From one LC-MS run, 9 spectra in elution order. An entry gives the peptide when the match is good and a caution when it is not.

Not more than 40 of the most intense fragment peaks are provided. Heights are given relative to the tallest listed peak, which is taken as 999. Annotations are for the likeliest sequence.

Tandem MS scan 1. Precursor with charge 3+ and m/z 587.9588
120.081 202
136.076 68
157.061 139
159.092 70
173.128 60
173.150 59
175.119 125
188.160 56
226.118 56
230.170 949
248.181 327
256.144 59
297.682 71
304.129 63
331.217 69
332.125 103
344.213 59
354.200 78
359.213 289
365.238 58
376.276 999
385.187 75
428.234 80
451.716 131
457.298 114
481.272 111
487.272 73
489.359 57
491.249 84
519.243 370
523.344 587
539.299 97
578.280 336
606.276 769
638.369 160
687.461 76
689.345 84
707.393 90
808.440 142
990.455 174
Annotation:
y1 376.276
y2 523.344
y3 638.369
b1 359.213
b2 519.243
b3 606.276
y4-18 707.393
y4-18^2 354.200
y5-64 808.440
a1 331.217
a2 491.249
imm. F 120.081
imm. W 159.092
whole tag 230.170
Match: (tmt)-EC(cam)SPWM(ox)SDFK(tmt) as its M+1 isotope
Probability: 75%
Other possibilities: (tmt)-EC(cam)SP(ox)WMSDFK(tmt) as its M+1 isotope (confidence 10%)

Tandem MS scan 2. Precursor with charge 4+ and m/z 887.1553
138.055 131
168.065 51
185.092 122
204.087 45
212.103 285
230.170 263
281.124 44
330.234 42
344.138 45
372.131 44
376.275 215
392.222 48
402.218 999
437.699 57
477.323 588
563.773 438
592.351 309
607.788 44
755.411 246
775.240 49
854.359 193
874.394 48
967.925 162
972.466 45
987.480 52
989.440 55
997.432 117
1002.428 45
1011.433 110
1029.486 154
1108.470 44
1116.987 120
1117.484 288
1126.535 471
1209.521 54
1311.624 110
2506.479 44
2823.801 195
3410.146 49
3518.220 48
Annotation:
y1 376.275
y2 477.323
y3 592.351
y4 755.411
y6 972.466
y7 1029.486
y8 1126.535
y8^2 563.773
b2 402.218
b6 874.394
b7 987.480
b12^2 854.359
b14^2 967.925
b15^2 1011.433
b17^2 1116.987
b15-18^2 1002.428
b17-17^2 1108.470
int(SP) 185.092
int(PN) 212.103
int(PC(cam)N) 372.131
whole tag 230.170
b17^2 isotope 1117.484
Match: (tmt)-GDPC(cam)NTIC(cam)C(cam)REDLNSPNPSPGGC(cam)YDTK(tmt) as its M+3 isotope
Probability: 90%
Other possibilities: (tmt)-GDPC(cam)NTIC(cam)C(cam)REDLNSPN(deam)PSPGGC(cam)YDTK(tmt) as its M+2 isotope (confidence 10%)
Chemical formula: C138[13C]8H230N40[15N]2O52S4

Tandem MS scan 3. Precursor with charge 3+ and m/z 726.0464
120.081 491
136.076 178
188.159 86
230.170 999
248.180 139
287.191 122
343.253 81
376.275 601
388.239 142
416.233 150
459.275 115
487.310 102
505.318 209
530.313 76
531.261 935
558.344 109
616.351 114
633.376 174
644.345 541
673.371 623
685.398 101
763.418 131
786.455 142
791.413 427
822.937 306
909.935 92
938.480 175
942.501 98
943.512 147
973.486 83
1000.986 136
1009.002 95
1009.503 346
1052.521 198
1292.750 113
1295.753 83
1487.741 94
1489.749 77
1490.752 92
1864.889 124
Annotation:
y1 376.275
y2 505.318
y3 633.376
y11^2 822.937
b1 287.191
b2 416.233
b3 531.261
b4 644.345
b5 791.413
b6 938.480
b7 1052.521
y2-18 487.310
y3-17 616.351
y6-17 943.512
a2 388.239
a5 763.418
imm. F 120.081
imm. Y 136.076
whole tag 230.170
Match: (tmt)-GEDLFFNYGNRQEK(tmt) as its M+1 isotope
Probability: 99%
Chemical formula: C92[13C]8H149N23[15N]2O29

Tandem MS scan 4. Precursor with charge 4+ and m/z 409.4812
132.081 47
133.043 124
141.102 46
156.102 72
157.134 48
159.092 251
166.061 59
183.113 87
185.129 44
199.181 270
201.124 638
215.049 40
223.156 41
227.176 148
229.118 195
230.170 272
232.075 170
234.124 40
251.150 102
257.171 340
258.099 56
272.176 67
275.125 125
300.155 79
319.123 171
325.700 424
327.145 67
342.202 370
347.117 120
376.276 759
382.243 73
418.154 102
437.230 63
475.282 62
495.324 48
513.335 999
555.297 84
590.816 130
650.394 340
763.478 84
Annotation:
y1 376.276
y2 513.335
y2^2 257.171
y3 650.394
y3^2 325.700
y4 763.478
y4^2 382.243
y5^2 475.282
y6^2 555.297
y7^2 590.816
b2 227.176
b3 342.202
y2-18 495.324
a2 199.181
int(IA-28) 157.134
int(IA) 185.129
int(LD-28) 201.124
int(IH-28) 223.156
int(LD) 229.118
int(AC(cam)) 232.075
int(IH) 251.150
int(HH) 275.125
int(DIA) 300.155
int(C(cam)W-28) 319.123
int(C(cam)W) 347.117
int(AC(cam)W) 418.154
int(WIH) 437.230
imm. C(cam) 133.043
imm. W 159.092
whole tag 230.170
Match: LLDIAC(cam)WIHHK(tmt)
Probability: 99%
Chemical formula: C73[13C]4H120N19[15N]O17S

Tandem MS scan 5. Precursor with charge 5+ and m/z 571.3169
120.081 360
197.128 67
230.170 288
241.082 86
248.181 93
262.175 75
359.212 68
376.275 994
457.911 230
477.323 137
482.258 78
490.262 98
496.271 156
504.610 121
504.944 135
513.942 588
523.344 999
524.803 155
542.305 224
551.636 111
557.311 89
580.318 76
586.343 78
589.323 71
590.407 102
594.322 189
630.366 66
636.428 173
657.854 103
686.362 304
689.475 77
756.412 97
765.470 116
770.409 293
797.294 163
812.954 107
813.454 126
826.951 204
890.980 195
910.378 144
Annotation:
y1 376.275
y2 523.344
y2^2 262.175
y3 636.428
y4 765.470
b1 359.212
b2 496.271
imm. F 120.081
whole tag 230.170
Match: (tmt)-EHLVDM(ox)GITHGPAIQIEELFK(tmt) as its M+1 isotope
Probability: 65%
Other possibilities: (tmt)-EHLVDMGITHGP(ox)AIQIEELFK(tmt) as its M+1 isotope (confidence 10%)

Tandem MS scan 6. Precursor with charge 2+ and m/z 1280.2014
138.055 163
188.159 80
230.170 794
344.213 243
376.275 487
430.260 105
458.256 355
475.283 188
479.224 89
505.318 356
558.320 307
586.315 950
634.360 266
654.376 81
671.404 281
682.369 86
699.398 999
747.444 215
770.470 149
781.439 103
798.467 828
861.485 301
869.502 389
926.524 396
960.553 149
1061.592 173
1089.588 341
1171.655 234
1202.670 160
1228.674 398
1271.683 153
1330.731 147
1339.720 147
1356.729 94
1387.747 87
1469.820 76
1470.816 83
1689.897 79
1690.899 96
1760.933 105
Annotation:
y1 376.275
y2 505.318
y3 634.360
y4 747.444
y5 861.485
y6 960.553
y8 1171.655
y9 1228.674
y10 1356.729
y11 1469.820
y13 1689.897
y14 1760.933
b1 344.213
b2 458.256
b3 586.315
b4 699.398
b5 798.467
b6 869.502
b7 926.524
b8 1089.588
b9 1202.670
b10 1330.731
b11 1387.747
b4-17 682.369
b5-17 781.439
a2 430.260
a3 558.320
a4 671.404
a5 770.470
a8 1061.592
whole tag 230.170
y11 isotope 1470.816
y13 isotope 1690.899
Match: (tmt)-NNQLVAGYLQGPNVNLEEK(tmt) as its M+1 isotope
Probability: 99%
Chemical formula: C107[13C]8H186N28[15N]2O35

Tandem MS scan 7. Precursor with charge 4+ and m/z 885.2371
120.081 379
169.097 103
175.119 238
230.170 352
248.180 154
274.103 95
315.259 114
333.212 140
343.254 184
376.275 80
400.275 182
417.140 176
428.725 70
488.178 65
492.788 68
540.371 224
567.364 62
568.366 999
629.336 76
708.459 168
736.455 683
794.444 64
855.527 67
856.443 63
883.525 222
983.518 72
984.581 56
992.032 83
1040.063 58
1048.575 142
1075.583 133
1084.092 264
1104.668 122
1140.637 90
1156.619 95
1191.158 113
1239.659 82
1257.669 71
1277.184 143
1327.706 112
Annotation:
y1 175.119
y7 856.443
y7^2 428.725
y15^2 992.032
y16^2 1048.575
y17^2 1084.092
y18^2 1140.637
y19^2 1191.158
y19^3 794.444
y21^2 1277.184
y22^2 1327.706
b1 343.254
b2 400.275
b4 568.366
b6 736.455
b7 883.525
b10 1156.619
b11 1257.669
y15-17^2 983.518
y16-17^2 1040.063
y17-17^2 1075.583
b11-18 1239.659
a1 315.259
a4 540.371
a6 708.459
a7 855.527
int(PA) 169.097
int(TGD) 274.103
imm. F 120.081
whole tag 230.170
Match: (tmt)-IGPAPAFTGDTIALNIIK(tmt)GNEEGYFGTRR as its M+1 isotope
Probability: 90%
Chemical formula: C154[13C]8H256N40[15N]2O46

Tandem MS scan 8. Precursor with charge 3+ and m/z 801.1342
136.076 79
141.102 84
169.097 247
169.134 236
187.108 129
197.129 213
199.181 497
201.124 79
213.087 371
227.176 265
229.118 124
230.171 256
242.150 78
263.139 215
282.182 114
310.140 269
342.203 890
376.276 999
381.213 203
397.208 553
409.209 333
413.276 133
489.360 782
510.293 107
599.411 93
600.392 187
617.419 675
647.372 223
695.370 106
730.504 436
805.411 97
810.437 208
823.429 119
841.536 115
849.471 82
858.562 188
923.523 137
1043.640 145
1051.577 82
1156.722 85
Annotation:
y1 376.276
y2 489.360
y3 617.419
y4 730.504
y5 858.562
y7 1043.640
y8 1156.722
b2 227.176
b3 342.203
b8 849.471
y3-18 599.411
y3-17 600.392
y5-17 841.536
a2 199.181
int(PA-28) 141.102
int(PA) 169.097
int(VP-28) 169.134
int(VP) 197.129
int(ID-28) 201.124
int(PD) 213.087
int(ID) 229.118
int(QL) 242.150
int(PAL) 282.182
int(PDP) 310.140
int(PALD) 397.208
int(VPDP) 409.209
int(PALDL) 510.293
whole tag 230.171
Match: LIDVPDPVPALDLGQQLQLK(tmt)
Probability: 99%
Chemical formula: C107[13C]4H186N25[15N]O32

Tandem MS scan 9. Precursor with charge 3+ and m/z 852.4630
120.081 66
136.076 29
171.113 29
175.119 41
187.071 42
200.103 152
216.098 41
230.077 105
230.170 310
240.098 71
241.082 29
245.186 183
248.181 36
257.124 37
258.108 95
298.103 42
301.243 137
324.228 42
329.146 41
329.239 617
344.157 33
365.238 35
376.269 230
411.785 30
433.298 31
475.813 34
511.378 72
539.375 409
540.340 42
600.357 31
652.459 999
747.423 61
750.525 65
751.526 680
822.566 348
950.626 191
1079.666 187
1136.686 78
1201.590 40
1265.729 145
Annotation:
y2 245.186
b1 329.239
b3 539.375
b4 652.459
b5 751.526
b6 822.566
b7 950.626
b8 1079.666
b9 1136.686
b10 1265.729
a1 301.243
a3 511.378
int(VA) 171.113
int(EG) 187.071
int(AQ) 200.103
int(SQ) 216.098
int(ND) 230.077
int(QE-18) 240.098
int(QQ) 257.124
int(QE) 258.108
int(PIL) 324.228
int(AQE) 329.146
int(SQQ) 344.157
whole tag 230.170
Match: (tmt)-VPILVAQEGESSQQLNDSSVII
Probability: 90%
Chemical formula: C108[13C]4H188N27[15N]O39
Termini: one end was not made by the enzyme

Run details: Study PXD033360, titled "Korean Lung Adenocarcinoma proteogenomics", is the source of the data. The material is from Homo sapiens. The sample: material: lung tissue; clinical group: never-smoker lung adenocarcinoma without EGFR or ALK alteration; extract: tryptic peptides, high-pH reversed-phase fraction, global proteome; fraction: 19. Cleaved with trypsin. Data were collected with HCD fragmentation on Q Exactive.